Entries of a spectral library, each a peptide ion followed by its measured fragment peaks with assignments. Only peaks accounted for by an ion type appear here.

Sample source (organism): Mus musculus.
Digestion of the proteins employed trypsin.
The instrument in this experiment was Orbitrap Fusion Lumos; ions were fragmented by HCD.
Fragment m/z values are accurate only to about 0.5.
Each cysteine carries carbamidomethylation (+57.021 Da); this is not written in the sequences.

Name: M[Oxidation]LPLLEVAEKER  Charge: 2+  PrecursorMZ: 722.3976
175.05 8 "y1"
233.14 57 "a2"
261.09 19 "b2"
453.16 9 "b4-H2O"
566.26 12 "b5-H2O"
592.31 100 "y10 2+"
632.23 10 "y5"
713.73 31 "prec-H2O 2+"
731.30 14 "y6"
860.39 50 "y7"
973.44 17 "y8"
974.39 8 "y8 isotope"
1086.59 8 "y9"
1183.62 80 "y10"
1184.60 50 "y10 isotope"
Est. probability: 0.99

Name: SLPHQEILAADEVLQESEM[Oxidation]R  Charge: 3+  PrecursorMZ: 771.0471
175.16 44 "y1"
322.13 46 "y2"
433.10 37 "y3-H2O"
538.17 47 "y4"
588.28 65 "b11 2+"
644.26 29 "b12-NH3 2+ or b12-H2O 2+"
653.20 43 "b12 2+"
667.25 96 "y5"
692.37 28 "b6"
754.06 38 "y13 2+"
795.28 97 "y6"
796.31 56 "y6 isotope"
805.34 26 "b7"
908.23 100 "y7"
909.34 58 "y7 isotope"
918.45 34 "b8"
919.41 26 "b8 isotope"
989.41 44 "b9"
1175.56 25 "b11"
1304.46 44 "b12"
1403.68 29 "b13"
1404.76 30 "b13 isotope"
Est. probability: 0.99

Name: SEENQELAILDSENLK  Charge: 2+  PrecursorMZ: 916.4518
147.13 14 "y1"
189.07 11 "a2"
217.08 19 "b2"
243.05 8 "y2-NH3"
374.20 14 "y3"
460.12 9 "b4"
503.15 9 "y4"
571.13 9 "b5-NH3"
588.15 20 "b5"
590.19 29 "y5"
591.22 10 "y5 isotope"
700.19 19 "b6-NH3"
705.29 39 "y6"
706.27 24 "y6 isotope"
717.21 20 "b6"
818.35 100 "y7"
819.32 35 "y7 isotope"
883.35 16 "b8-H2O"
884.24 19 "b8-NH3"
901.31 18 "b8"
907.34 13 "prec-H2O 2+"
931.42 54 "y8"
932.48 33 "y8 isotope"
1002.45 78 "y9"
1003.45 54 "y9 isotope"
1014.37 11 "b9"
1115.52 79 "y10"
1116.51 38 "y10 isotope"
1244.57 45 "y11"
1245.56 26 "y11 isotope"
1372.63 10 "y12"
1486.68 9 "y13"
1487.70 8 "y13 isotope"
Est. probability: 0.99